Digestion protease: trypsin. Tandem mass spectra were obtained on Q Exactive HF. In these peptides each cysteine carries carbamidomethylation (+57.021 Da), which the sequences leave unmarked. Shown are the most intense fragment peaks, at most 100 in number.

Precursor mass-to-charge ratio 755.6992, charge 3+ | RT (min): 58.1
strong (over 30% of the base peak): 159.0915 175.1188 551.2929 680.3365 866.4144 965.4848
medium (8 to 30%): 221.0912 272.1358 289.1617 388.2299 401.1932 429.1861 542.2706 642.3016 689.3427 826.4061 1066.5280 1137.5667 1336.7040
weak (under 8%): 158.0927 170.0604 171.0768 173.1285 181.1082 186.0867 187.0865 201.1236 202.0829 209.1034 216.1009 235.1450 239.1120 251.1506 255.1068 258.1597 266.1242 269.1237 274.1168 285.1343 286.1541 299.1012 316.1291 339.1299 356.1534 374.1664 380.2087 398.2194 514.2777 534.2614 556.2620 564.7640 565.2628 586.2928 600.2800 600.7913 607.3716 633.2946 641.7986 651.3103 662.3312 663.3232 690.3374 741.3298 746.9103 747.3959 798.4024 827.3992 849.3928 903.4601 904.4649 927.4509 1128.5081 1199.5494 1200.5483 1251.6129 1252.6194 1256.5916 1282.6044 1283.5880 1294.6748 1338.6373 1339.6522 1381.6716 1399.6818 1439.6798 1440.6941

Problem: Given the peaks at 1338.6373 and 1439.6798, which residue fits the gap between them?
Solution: Between the peaks lies a gap of 101.0425, matching threonine (T), for which the residue mass is 101.0477.

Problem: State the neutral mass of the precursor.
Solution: Multiplying (m/z − 1.00728) by 3 gives a neutral mass of 2264.076 Da.

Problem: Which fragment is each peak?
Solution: y(1) +R = 175.12, y(2) +N = 289.16, y(3) +V = 388.23, y(4) +Y = 551.29, y(5) +E = 680.34, y(6) +W = 866.41, y(7) +V = 965.48, y(8) +T = 1066.53, y(9) +A = 1137.57, y(10) +N = 1251.61, y(11) +S = 1338.64, y(12) +T = 1439.68, b(2) +YG = 221.09, b(4) +AH = 429.19, b(5) +L = 542.27, b(6) +F = 689.34, b(7) +H = 826.41, b(8) +T = 927.45, b(10) +SN = 1128.51, b(10)(2+) = 564.76, b(11) +A = 1199.55, b(11)(2+) = 600.28, b(13) +TV = 1399.68, y(1)-NH3 = 158.09, y(2)-NH3 = 272.14, y(4)-NH3 = 534.26, y(5)-H2O = 662.33, y(6)-NH3 = 849.39, b(3)-H2O = 274.12, b(12)-H2O = 1282.60, b(12)-NH3 = 1283.59, b(12)-H2O(2+) = 641.80, b(12)-NH3(2+) = 642.30, b(13)-H2O = 1381.67, a(4) = 401.19, a(5) = 514.28, a(7) = 798.40, int TV-CO = 173.13, int AH-CO = 181.11, int NA = 186.09, int TV = 201.12, int SN = 202.08, int AH = 209.10, int HT = 239.11, int HL = 251.15, int VW-CO = 258.16, int GAH = 266.12, int FH = 285.13, int VW = 286.15, int WE = 316.13, int TSNA = 374.17, int HLF = 398.22, Imm-W = 159.09, b(10)(2+)+i = 565.26, y(10)+i = 1252.62, y(11)+i = 1339.65, y(12)+i = 1440.69

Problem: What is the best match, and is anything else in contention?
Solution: YGAHLFHTSNATVWEYVNR
Estimated confidence: 99%